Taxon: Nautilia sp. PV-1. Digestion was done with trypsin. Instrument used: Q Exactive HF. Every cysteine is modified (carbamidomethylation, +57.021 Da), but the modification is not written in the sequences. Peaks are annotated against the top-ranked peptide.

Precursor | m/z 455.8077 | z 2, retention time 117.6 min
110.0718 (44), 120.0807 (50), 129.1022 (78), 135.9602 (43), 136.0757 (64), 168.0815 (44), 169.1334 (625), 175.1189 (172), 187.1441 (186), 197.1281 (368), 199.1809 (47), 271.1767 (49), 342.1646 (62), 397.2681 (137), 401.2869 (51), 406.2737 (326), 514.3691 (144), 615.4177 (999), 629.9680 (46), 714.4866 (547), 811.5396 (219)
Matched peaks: y(5) (615.4177), a(2) (169.1334), y(6) (714.4866), b(2) (197.1281), y(7)^2+ (406.2737), y(7) (811.5396), y(1) (175.1189), y(4) (514.3691), y(7)-18^2+ (397.2681), y(3) (401.2869), y(2)-17 (271.1767)
Ranked matches:
#1 VPVTILLR: confident, 99%
Mods: none
Formula: C43H79N11O10
Precursor mass error: -0.3 ppm
Source protein: DNA-directed RNA polymerase subunit beta (rpoB, B9L7J6)
Position in protein: 205-212
Residues the ladder does not order: none